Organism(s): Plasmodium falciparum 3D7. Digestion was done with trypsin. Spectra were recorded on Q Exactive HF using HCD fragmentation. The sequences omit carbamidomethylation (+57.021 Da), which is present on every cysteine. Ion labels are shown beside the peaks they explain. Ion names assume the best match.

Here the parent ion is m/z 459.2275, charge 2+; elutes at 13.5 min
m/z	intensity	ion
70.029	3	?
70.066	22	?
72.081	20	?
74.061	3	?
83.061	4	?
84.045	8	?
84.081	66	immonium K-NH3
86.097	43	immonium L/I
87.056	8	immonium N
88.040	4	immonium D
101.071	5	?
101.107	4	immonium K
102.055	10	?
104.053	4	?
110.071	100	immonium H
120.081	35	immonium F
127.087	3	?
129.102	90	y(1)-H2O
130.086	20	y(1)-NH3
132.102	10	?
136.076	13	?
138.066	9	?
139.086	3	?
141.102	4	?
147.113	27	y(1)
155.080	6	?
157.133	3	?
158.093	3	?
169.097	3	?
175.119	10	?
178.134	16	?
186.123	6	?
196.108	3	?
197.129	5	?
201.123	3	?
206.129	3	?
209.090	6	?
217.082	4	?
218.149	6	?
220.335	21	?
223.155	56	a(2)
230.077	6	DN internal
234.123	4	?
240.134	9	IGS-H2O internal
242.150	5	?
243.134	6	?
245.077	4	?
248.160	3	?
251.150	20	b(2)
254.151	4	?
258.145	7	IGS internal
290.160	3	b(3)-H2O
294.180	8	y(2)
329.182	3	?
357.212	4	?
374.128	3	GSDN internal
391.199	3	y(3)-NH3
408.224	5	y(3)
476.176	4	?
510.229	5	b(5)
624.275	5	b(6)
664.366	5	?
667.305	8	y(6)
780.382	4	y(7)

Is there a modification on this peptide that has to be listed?
Modifications to report: none.

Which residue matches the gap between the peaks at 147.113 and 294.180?
The gap equals 147.067 and corresponds to phenylalanine (F), which has a residue mass of 147.068.

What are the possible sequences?
HIGSDNFK (99%)

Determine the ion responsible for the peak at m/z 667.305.
Assignment for m/z 667.305: y(6), i.e. the last 6 residues (GSDNFK), charge 1+.